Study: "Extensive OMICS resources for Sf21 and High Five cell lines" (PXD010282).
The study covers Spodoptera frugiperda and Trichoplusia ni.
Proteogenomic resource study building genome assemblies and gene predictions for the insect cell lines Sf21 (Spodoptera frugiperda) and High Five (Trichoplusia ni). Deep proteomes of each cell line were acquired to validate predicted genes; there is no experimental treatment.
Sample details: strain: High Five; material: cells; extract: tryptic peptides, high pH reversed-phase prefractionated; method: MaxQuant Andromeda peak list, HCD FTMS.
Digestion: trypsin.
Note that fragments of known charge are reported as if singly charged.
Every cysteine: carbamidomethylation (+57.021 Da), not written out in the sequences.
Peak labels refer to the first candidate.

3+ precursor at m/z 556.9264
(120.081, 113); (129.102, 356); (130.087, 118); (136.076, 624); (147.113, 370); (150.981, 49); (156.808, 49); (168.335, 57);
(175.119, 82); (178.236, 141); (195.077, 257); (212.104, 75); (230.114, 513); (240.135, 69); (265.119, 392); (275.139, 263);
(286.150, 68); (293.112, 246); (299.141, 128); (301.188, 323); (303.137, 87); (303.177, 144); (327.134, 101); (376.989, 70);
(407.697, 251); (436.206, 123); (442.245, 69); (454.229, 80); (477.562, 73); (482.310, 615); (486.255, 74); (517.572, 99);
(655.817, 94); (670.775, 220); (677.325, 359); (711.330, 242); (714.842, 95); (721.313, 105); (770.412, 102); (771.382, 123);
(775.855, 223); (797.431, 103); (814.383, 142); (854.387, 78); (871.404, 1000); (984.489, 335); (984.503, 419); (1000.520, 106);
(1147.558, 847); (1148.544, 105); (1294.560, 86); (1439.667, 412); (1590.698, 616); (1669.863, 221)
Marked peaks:
y1 +K: 147.113
y5: 677.325
y6 +H: 814.383
y6++: 407.697
y7 +G: 871.404
y7++: 436.206
y8 +L: 984.489
y9 +Y: 1147.558
y10++ +Y: 655.817
y11 +E: 1439.667
b2 +TQ: 230.114
y1-H2O: 129.102
y1-NH3: 130.087
y7-NH3: 854.387
y11-H2O++: 711.330
y12-NH3++: 775.855
b2-H2O: 212.104
EY-CO internal: 265.119
EY internal: 293.112
YY-CO internal: 299.141
YY internal: 327.134
imm. Y: 136.076
Possible peptides:
- TQEYYLGHWNTEK [99%]
Modified residues: none | Molecular formula: C76H105N19O24 | Theoretical neutral mass: 1667.7580 Da | Precursor mass error: -0.4 ppm | From protein: Endoplasmic reticulum lectin 1 (LOC113497153, A0A7E5VVJ3) | Protein positions: 138-150 | Organism: Trichoplusia ni